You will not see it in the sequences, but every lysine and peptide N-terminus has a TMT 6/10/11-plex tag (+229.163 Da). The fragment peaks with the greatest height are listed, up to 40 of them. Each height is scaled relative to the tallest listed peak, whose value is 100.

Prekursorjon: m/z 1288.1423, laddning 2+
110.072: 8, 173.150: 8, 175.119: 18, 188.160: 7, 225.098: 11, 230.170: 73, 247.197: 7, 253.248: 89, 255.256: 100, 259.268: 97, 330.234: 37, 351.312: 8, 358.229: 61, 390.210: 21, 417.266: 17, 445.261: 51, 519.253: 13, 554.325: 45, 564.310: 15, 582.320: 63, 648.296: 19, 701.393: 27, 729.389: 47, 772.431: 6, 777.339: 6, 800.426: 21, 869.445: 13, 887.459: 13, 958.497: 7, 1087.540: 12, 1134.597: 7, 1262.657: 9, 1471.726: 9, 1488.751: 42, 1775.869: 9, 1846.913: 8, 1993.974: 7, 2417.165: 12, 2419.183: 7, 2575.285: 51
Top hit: QSHFASAEPEQKEEESQR, 0.99
Monoisotopic mass: 2574.2716 Da; Mass error: -0.6 ppm; Intensity explained: 69%; Backbone bonds with an ion: 15 of 17; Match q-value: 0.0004; Measured neutral mass: 2574.270 Da; Residues the ladder does not order: P9-E10, S16-Q17
Interpreted peaks:
175.119 → y1
390.210 → y3
519.253 → y4
648.296 → y5
777.339 → y6
1134.597 → y7
1262.657 → y8
1488.751 → y10
1775.869 → y13
1846.913 → y14
1993.974 → y15
358.229 → b1
445.261 → b2
582.320 → b3
729.389 → b4
800.426 → b5
887.459 → b6
958.497 → b7
1087.540 → b8
1471.726 → y10-17
564.310 → b3-18
869.445 → b6-18
330.234 → a1
417.266 → a2
554.325 → a3
701.393 → a4
772.431 → a5
2575.285 → parent
225.098 → int SH
110.072 → Imm-H
230.170 → intact tag

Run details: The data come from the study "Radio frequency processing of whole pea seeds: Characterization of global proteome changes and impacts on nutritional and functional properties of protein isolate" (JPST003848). Material from Lathyrus oleraceus subsp. oleraceus was analysed. The protease here was trypsin. The peptides were measured on Q Exactive.